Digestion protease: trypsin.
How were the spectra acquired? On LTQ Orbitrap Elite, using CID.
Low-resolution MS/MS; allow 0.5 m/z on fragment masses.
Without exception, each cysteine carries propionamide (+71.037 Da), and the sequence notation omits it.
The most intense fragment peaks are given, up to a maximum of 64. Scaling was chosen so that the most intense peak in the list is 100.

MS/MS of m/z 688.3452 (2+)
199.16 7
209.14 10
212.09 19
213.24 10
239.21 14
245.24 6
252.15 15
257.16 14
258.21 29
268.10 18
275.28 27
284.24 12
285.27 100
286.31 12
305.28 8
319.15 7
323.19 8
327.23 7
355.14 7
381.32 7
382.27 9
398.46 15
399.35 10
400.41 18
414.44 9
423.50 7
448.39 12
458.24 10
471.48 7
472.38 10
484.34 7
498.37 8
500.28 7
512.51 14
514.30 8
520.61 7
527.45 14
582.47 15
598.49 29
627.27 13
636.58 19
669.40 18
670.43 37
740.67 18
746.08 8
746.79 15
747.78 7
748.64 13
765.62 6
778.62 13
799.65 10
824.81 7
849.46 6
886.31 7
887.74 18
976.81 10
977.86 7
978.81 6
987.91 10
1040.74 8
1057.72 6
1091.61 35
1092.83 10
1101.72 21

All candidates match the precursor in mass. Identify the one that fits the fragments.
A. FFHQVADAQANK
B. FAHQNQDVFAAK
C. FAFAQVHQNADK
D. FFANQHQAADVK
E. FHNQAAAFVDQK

Option E: FHNQAAAFVDQK. b and y ions with a match: 4 for A, 3 for B, 0 for C, 2 for D and 14 for E.

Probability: 0.99
Matched peaks: 285.27 [b2]; 1091.61 [y10]; 598.49 [b5]; 275.28 [y2]; 1101.72 [b10]; 636.58 [y5]; 669.40 [b6]; 740.67 [b7]; 887.74 [b8]; 257.16 [a2 or y2-H2O]; 527.45 [b4]; 778.62 [y7]; 472.38 [y4-NH3]; 382.27 [b3-NH3]; 381.32 [b3-H2O]; 471.48 [y4-H2O]; 849.46 [y8]